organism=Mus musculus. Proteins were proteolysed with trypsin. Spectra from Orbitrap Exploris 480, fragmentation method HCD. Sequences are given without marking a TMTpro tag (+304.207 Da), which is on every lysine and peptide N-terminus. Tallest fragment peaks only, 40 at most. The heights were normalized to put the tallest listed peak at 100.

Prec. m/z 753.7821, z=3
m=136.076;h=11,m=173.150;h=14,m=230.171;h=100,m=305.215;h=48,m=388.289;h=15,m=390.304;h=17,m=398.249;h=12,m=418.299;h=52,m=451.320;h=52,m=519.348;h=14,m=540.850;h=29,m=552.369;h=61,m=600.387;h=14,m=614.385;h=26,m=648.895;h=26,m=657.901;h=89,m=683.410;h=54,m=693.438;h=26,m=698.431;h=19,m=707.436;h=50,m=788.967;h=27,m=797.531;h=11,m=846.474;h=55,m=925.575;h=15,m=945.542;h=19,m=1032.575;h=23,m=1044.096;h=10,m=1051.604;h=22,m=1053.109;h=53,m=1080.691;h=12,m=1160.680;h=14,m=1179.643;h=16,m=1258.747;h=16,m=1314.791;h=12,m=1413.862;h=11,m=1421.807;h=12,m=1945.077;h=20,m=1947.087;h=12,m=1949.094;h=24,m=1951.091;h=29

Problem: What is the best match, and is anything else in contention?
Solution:
#1 LTKEFSVYMTK (0.99)

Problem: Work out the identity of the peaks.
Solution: y1 = 451.320 | y2 = 552.369 | y3 = 683.410 | y4 = 846.474 | y5 = 945.542 | y6 = 1032.575 | y7 = 1179.643 | b1 = 418.299 | b2 = 519.348 | b4 = 1080.691 | b4 2+ = 540.850 | b5 2+ = 614.385 | b6 = 1314.791 | b6 2+ = 657.901 | b7 = 1413.862 | b7 2+ = 707.436 | b8 2+ = 788.967 | b6-H2O 2+ = 648.895 | b7-H2O 2+ = 698.431 | a1 = 390.304 | immonium Y = 136.076 | tag ion = 305.215

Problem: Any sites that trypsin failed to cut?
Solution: 1, after K3.

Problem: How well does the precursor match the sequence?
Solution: The error is +3.5 ppm relative to the theoretical m/z of 753.7795.